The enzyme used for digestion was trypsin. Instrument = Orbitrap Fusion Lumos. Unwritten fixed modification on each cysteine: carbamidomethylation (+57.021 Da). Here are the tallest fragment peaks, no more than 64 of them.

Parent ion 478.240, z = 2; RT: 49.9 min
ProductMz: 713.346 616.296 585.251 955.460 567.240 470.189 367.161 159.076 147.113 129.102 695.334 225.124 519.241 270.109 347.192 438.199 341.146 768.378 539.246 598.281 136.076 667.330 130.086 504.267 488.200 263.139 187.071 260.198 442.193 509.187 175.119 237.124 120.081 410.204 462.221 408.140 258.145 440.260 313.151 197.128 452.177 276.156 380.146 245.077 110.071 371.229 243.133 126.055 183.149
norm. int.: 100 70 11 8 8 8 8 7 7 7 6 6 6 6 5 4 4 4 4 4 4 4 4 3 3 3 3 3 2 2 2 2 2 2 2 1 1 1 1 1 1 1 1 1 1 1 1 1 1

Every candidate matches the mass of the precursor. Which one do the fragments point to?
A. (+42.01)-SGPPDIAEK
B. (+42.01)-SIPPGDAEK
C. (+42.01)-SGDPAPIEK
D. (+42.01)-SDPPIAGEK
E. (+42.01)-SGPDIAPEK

(B)

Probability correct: 99%
Interpreted peaks: 129.102: y1-18, 130.086: y1-17, 147.113: y1, 159.076: internal DA-28, 187.071: internal DA, 225.124: b2-18, 243.133: b2, 258.145: y2-18, 270.109: internal PGD, 276.156: y2, 341.146: internal PGDA, 347.192: y3, 367.161: internal PPGD, 438.199: internal PPGDA, 462.221: y4, 470.189: internal PGDAE, 519.241: y5, 567.240: internal PPGDAE, 598.281: y6-18, 616.296: y6, 695.334: y7-18, 713.346: y7